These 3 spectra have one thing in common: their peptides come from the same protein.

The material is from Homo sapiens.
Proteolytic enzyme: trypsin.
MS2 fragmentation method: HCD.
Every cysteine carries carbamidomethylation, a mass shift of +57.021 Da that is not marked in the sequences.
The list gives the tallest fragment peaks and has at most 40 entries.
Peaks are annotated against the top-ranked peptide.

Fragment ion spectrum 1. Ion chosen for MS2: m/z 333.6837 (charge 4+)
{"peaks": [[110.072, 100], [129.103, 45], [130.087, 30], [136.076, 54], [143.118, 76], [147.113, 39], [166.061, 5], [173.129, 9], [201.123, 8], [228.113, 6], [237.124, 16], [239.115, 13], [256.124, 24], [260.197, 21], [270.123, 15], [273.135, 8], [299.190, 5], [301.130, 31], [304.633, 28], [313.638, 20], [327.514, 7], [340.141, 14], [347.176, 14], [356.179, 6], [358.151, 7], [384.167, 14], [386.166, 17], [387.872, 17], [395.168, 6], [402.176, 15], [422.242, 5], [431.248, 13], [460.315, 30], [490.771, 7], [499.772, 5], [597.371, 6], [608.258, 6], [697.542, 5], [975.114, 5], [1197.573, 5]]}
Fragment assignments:
mz,ion
147.113,y(1)
260.197,y(2)
460.315,y(4)
597.371,y(5)
299.190,y(5)^2+
431.248,y(7)^2+
499.772,y(8)^2+
387.872,y(9)^3+
129.103,y(1)-H2O
130.087,y(1)-NH3
422.242,y(7)-H2O^2+
490.771,y(8)-H2O^2+
143.118,a(2)
173.129,internal SL-CO
201.123,internal SL
239.115,internal HT
273.135,internal YH-CO
301.130,internal YH
384.167,internal YHT-H2O
402.176,internal YHT
110.072,Imm-H
136.076,Imm-Y
Assignment: GLYHTYHSLLK
Confidence in the match: 0.99

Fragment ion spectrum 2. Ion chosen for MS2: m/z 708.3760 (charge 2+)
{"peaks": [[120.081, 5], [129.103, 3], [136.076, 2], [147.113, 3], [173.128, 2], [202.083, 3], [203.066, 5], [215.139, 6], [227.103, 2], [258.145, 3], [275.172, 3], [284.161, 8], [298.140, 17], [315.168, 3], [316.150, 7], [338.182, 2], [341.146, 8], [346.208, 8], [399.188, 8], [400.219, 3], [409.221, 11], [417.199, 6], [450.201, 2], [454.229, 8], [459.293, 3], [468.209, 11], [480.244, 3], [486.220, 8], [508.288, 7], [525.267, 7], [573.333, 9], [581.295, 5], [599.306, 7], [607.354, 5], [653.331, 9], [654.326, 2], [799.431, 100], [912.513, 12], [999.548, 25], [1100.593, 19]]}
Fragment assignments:
mz,ion
147.113,y(1)
275.172,y(2)
346.208,y(3)
459.293,y(4)
573.333,y(5)
799.431,y(7)
400.219,y(7)^2+
912.513,y(8)
999.548,y(9)
1100.593,y(10)
203.066,b(2)
316.150,b(3)
417.199,b(4)
129.103,y(1)-H2O
258.145,y(2)-NH3
298.140,b(3)-H2O
399.188,b(4)-H2O
486.220,b(5)-H2O
599.306,b(6)-H2O
215.139,internal LT
227.103,internal PE
341.146,internal PEN
454.229,internal LPEN
525.267,internal PENLA
Assignment: N[Deamidated]SLTSLPENLAQK
Confidence in the match: 0.99

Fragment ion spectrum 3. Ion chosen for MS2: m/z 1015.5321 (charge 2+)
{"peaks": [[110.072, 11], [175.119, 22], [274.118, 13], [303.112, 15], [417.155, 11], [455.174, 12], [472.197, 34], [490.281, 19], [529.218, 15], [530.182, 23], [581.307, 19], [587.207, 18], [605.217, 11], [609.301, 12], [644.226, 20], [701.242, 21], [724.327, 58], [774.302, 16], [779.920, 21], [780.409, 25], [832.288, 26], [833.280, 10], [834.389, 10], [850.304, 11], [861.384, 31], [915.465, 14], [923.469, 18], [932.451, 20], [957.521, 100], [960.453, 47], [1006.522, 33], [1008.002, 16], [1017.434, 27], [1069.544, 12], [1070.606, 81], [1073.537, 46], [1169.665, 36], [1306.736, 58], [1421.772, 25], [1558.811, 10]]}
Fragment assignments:
mz,ion
175.119,y(1)
490.281,y(4)
957.521,y(8)
1070.606,y(9)
1169.665,y(10)
1306.736,y(11)
1421.772,y(12)
1558.811,y(13)
779.920,y(13)^2+
923.469,y(16)^2+
609.301,b(6)
724.327,b(7)
861.384,b(8)
960.453,b(9)
1073.537,b(10)
581.307,a(6)
1006.522,prec-H2O^2+
110.072,Imm-H
Assignment: AIGTEHDHVLPLQELAMR
Confidence in the match: 0.99

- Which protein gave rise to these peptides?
  Leucine-rich repeat-containing protein 28 (LRRC28, Q86X40).

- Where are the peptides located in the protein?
  NSLTSLPENLAQK (51-63), AIGTEHDHVLPLQELAMR (262-279), GLYHTYHSLLK (280-290).

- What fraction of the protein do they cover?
  42 of 367 residues (11%).